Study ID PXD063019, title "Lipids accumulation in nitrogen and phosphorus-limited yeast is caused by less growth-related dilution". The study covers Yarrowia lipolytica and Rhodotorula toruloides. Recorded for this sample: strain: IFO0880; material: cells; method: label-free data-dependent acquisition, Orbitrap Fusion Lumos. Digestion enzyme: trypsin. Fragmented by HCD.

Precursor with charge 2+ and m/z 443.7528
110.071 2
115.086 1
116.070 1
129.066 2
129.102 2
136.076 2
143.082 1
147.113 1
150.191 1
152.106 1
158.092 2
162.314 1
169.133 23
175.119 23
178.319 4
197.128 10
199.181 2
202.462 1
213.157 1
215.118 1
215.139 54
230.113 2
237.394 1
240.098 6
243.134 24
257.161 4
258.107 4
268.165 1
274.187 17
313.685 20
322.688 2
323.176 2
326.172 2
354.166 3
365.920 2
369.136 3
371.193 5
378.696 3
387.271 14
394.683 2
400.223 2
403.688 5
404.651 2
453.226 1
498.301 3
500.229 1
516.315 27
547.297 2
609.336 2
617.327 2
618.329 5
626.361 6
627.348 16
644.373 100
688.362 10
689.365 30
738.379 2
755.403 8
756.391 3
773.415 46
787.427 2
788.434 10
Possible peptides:
  LEQEIVR [0.75]
  LEQELVR [0.20]
Leucine and isoleucine cannot be told apart here.
Observed mass: 885.491 Da
Matched peaks under the best match:
175.12 y1
274.19 y2
387.27 y3
516.32 y4
644.37 y5
322.69 y5²⁺
773.42 y6
243.13 b2
371.19 b3
158.09 y1-NH3
257.16 y2-NH3
498.30 y4-H2O
626.36 y5-H2O
627.35 y5-NH3
313.69 y5-H2O²⁺
755.40 y6-H2O
756.39 y6-NH3
378.70 y6-NH3²⁺
354.17 b3-NH3
215.14 a2
230.11 int. EQ-CO
240.10 int. EQ-H2O
258.11 int. EQ